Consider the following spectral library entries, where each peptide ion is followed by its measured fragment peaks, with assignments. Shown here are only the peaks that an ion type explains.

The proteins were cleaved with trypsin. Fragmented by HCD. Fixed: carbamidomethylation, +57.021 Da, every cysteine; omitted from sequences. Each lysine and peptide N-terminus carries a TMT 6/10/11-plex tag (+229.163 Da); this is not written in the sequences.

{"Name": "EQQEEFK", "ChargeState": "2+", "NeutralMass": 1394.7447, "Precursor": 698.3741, "peaks": [[230.169,100,"intact tag"],[257.123,3,"int QQ"],[331.216,27,"a1"],[359.210,40,"b1"],[376.273,33,"y1"],[459.273,9,"a2"],[487.268,28,"b2"],[523.341,35,"y2"],[587.330,9,"a3"],[615.325,23,"b3"],[634.372,4,"y3-H2O"],[652.382,23,"y3"],[689.369,5,"parent-H2O^2"],[689.864,6,"parent-NH3^2"],[716.371,17,"a4"],[744.367,31,"b4"],[763.414,3,"y4-H2O"],[781.423,19,"y4"],[845.413,17,"a5"],[856.385,5,"b5-NH3"],[873.408,34,"b5"],[892.457,6,"y5-NH3"],[909.480,14,"y5"],[992.480,11,"a6"],[1003.456,3,"b6-NH3"],[1019.531,4,"y6-H2O"],[1020.473,15,"b6"],[1037.539,13,"y6"]]}
Probability: 99%

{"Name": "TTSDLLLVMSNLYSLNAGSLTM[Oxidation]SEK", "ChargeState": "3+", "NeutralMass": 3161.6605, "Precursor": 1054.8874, "peaks": [[136.075,6,"Y immonium"],[186.086,3,"int NA"],[200.138,3,"int NL-CO"],[202.081,5,"int SN"],[203.120,3,"int VM-CO"],[219.078,2,"int MS"],[228.133,4,"int NL"],[230.169,13,"intact tag"],[231.115,3,"int VM"],[315.110,3,"int MSN-H2O"],[315.164,6,"int SNL"],[331.216,3,"b1"],[333.121,5,"int MSN"],[376.273,17,"y1"],[446.204,4,"int MSNL"],[505.315,8,"y2"],[592.346,18,"y3"],[634.320,31,"b4"],[675.383,13,"y4-CH4SO"],[739.380,6,"y4"],[747.403,52,"b5"],[776.430,20,"y5-CH4SO"],[832.493,5,"a6"],[840.427,11,"y5"],[860.485,100,"b6"],[889.512,8,"y6-CH4SO"],[945.575,4,"a7"],[953.509,4,"y6"],[973.569,83,"b7"],[976.544,8,"y7-CH4SO"],[1033.565,24,"y8-CH4SO"],[1040.542,3,"y7"],[1072.637,43,"b8"],[1097.562,11,"y8"],[1104.602,11,"y9-CH4SO"],[1168.599,5,"y9"],[1203.677,10,"b9"],[1218.644,12,"y10-CH4SO"],[1272.698,2,"b10-H2O"],[1282.641,6,"y10"],[1290.707,3,"b10"],[1331.727,4,"y11-CH4SO"],[1386.739,2,"b11-H2O"],[1404.749,5,"b11"],[1418.758,7,"y12-CH4SO"],[1482.756,2,"y12"],[1517.832,3,"b12"],[1581.819,3,"parent^2"]]}
Probability: 99%

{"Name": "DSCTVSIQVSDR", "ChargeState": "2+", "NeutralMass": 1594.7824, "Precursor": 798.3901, "peaks": [[112.086,8,"R-NH3 immonium"],[158.091,16,"y1-NH3"],[175.118,100,"y1"],[230.169,91,"intact tag"],[273.118,8,"y2-NH3"],[290.144,6,"y2"],[345.195,30,"b1"],[360.149,10,"y3-NH3"],[377.175,8,"y3"],[404.232,6,"a2"],[432.227,7,"b2"],[564.261,7,"a3"],[592.255,12,"b3"],[604.300,9,"y5"],[665.307,11,"a4"],[675.292,8,"b4-H2O"],[693.302,40,"b4"],[717.384,7,"y6"],[764.372,13,"a5"],[789.387,13,"parent-H2O^2"],[792.370,28,"b5"],[804.412,14,"y7"],[861.390,27,"b6-H2O"],[879.400,50,"b6"],[903.482,10,"y8"],[974.475,12,"b7-H2O"],[992.483,18,"b7"],[1004.525,12,"y9"],[1120.541,20,"b8"],[1164.560,9,"y10"],[1251.589,51,"y11"],[1421.654,10,"b11"]]}
Probability: 99%

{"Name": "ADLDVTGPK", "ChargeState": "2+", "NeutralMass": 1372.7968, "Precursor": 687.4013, "peaks": [[230.169,100,"intact tag"],[273.211,5,"a1"],[301.205,6,"b1"],[376.273,35,"y1"],[416.231,24,"b2"],[473.325,12,"y2"],[529.314,4,"b3"],[530.346,12,"y3"],[631.393,11,"y4"],[644.340,42,"b4"],[715.412,3,"a5"],[743.407,9,"b5"],[816.460,2,"a6"],[826.443,3,"b6-H2O"],[844.454,5,"b6"],[845.490,3,"y6"],[901.472,5,"b7"],[958.568,2,"y7"]]}
Probability: 99%

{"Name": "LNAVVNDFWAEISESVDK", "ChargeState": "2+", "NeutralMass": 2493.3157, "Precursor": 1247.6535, "peaks": [[120.080,7,"F immonium"],[159.090,10,"W immonium"],[230.169,100,"intact tag"],[315.257,16,"a1"],[329.143,3,"int VND"],[343.252,25,"b1"],[376.273,80,"y1"],[377.143,5,"int NDF"],[387.164,3,"int WAE"],[428.210,3,"int VVND"],[429.299,4,"a2"],[457.294,37,"b2"],[491.299,21,"y2"],[500.335,24,"a3"],[528.330,67,"b3"],[590.366,8,"y3"],[599.402,23,"a4"],[627.397,72,"b4"],[677.397,28,"y4"],[698.470,5,"a5"],[726.465,33,"b5"],[788.430,3,"y5-H2O"],[806.438,9,"y5"],[840.507,14,"b6"],[893.469,33,"y6"],[938.506,6,"b7-NH3"],[955.532,54,"b7"],[1006.553,18,"y7"],[1074.605,7,"a8"],[1102.599,26,"b8"],[1117.586,4,"y8-H2O"],[1135.595,13,"y8"],[1206.631,19,"y9"],[1238.652,3,"parent-H2O^2"],[1239.146,5,"parent-NH3^2"],[1260.685,6,"a9"],[1288.678,13,"b9"],[1359.710,7,"b10"],[1392.714,12,"y10"],[1471.730,3,"b11-NH3"],[1488.753,14,"b11"],[1539.782,13,"y11"],[1601.844,4,"b12"],[1654.803,6,"y12"],[1768.844,6,"y13"],[1867.911,6,"y14"]]}
Probability: 99%

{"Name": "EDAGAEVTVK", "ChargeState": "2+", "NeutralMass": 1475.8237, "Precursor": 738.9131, "peaks": [[183.111,2,"int VT-H2O"],[201.085,4,"int AE"],[201.122,3,"int VT"],[230.169,100,"intact tag"],[244.091,4,"int DAG"],[258.107,3,"int GAE"],[315.128,4,"int DAGA"],[329.143,2,"int AGAE"],[331.216,20,"a1"],[359.210,26,"b1"],[359.247,2,"y1-NH3"],[376.273,54,"y1"],[474.236,86,"b2"],[475.341,23,"y2"],[517.278,7,"a3"],[545.273,18,"b3"],[574.298,4,"a4"],[576.387,38,"y3"],[602.294,31,"b4"],[645.335,19,"a5"],[673.330,41,"b5"],[675.455,21,"y4"],[729.908,7,"parent-H2O^2"],[774.377,23,"a6"],[784.362,3,"b6-H2O"],[802.371,100,"b6"],[804.495,10,"y5"],[873.446,8,"a7"],[875.532,7,"y6"],[901.438,40,"b7"],[932.553,12,"y7"],[974.487,5,"a8"],[984.474,20,"b8-H2O"],[1002.485,26,"b8"],[1003.588,17,"y8"],[1073.560,4,"a9"],[1083.543,6,"b9-H2O"],[1101.555,9,"b9"],[1118.620,10,"y9"]]}
Probability: 99%